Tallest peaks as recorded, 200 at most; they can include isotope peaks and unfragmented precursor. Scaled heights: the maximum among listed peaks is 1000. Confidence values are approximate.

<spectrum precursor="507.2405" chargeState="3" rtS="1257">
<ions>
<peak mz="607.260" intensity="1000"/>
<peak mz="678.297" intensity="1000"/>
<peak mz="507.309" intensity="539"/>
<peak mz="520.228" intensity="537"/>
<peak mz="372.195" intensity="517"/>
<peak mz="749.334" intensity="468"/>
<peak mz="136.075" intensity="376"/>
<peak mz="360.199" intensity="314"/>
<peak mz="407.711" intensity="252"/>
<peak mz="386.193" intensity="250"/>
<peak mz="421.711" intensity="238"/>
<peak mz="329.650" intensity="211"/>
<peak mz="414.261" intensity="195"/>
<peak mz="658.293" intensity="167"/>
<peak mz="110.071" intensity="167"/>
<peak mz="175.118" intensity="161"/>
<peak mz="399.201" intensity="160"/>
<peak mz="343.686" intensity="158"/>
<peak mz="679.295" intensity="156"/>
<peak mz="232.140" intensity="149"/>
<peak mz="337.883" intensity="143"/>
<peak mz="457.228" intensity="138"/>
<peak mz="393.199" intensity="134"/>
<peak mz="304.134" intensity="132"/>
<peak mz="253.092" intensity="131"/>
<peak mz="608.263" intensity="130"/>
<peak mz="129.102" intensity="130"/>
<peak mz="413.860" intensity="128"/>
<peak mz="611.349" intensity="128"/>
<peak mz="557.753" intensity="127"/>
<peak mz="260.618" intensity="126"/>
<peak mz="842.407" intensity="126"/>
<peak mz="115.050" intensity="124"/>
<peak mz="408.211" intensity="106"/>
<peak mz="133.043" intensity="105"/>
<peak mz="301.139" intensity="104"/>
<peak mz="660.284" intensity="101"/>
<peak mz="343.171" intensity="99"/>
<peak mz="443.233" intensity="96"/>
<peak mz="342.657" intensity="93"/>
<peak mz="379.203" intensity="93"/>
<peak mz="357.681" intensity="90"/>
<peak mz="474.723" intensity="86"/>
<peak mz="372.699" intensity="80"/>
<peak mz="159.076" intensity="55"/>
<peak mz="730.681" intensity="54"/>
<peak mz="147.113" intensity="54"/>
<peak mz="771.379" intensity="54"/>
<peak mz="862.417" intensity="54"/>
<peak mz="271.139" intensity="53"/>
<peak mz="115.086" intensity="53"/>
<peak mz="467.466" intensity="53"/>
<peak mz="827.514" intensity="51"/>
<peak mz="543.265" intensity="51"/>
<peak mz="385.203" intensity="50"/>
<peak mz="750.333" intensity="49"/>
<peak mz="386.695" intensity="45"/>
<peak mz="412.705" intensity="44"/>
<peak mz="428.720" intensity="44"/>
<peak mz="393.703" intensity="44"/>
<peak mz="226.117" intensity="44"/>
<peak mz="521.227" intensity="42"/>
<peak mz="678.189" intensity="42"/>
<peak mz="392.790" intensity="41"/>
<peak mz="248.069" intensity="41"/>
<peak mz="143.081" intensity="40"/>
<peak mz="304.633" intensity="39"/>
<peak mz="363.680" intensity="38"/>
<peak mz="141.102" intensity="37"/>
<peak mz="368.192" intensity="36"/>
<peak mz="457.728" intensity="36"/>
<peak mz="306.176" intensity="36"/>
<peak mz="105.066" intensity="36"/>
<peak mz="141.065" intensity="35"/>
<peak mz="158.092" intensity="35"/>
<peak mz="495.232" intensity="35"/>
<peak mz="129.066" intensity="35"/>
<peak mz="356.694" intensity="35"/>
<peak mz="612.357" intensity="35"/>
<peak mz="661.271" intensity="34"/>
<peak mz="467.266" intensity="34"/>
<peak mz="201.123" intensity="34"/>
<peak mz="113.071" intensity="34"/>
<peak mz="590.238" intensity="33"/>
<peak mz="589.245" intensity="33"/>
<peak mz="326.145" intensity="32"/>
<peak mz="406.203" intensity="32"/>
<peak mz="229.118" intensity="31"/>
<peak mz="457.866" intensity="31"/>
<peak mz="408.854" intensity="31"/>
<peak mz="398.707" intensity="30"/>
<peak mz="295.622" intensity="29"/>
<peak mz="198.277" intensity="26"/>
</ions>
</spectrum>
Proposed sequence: YK[GG]HDLAASC[Carbamidomethyl]QGR (0.99)
Theoretical neutral mass: 1518.6998 Da
Mass error: -0.1 ppm
Matched intensity: 63%
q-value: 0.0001
Source protein: Dermatan-sulfate epimerase (Dse, Q8BLI4)
Position in protein: 513-524
Organism: Mus musculus
Neutral mass: 1518.700 Da
Explained peaks: imm. H at 110.071, int. AA-CO at 115.086, imm. C(cam) at 133.043, imm. Y at 136.075, int. AS-H2O at 141.065, int. AA at 143.081, y1-NH3 at 158.092, int. AS at 159.076, y1 at 175.118, int. DL-CO at 201.123, int. DL at 229.118, y2 at 232.140, int. SC[Carbamidomethyl] at 248.069, int. HD at 253.092, y4²⁺ at 260.618, y5-NH3²⁺ at 295.622, y5²⁺ at 304.134, y5²⁺ isotope at 304.633, b4²⁺ at 329.650, y3-NH3 at 343.171, y3 at 360.199, b5²⁺ at 386.193, b5²⁺ isotope at 386.695, b2 at 406.203, b6-H2O²⁺ at 412.705, b6²⁺ at 421.711, b7²⁺ at 457.228, b7²⁺ isotope at 457.728, int. K[GG]HD at 495.232, y4 at 520.228, y4 isotope at 521.227, b3 at 543.265, y10²⁺ at 557.753, y5-H2O at 589.245, y5-NH3 at 590.238, y5 at 607.260, y5 isotope at 608.263, b4 at 658.293, y6-H2O at 660.284, y6-NH3 at 661.271, y6 at 678.297, y6 isotope at 679.295, y7 at 749.334, y7 isotope at 750.333, b5 at 771.379, b6 at 842.407, y8 at 862.417

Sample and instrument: The sample originates from Mus musculus. Conditions of this sample: material: macrophages; treatment: vehicle (PBS); extract: K-ε-GG ubiquitin remnant peptide enrichment. Digest: trypsin. Peptides were fragmented with HCD and the spectra were recorded on Q Exactive.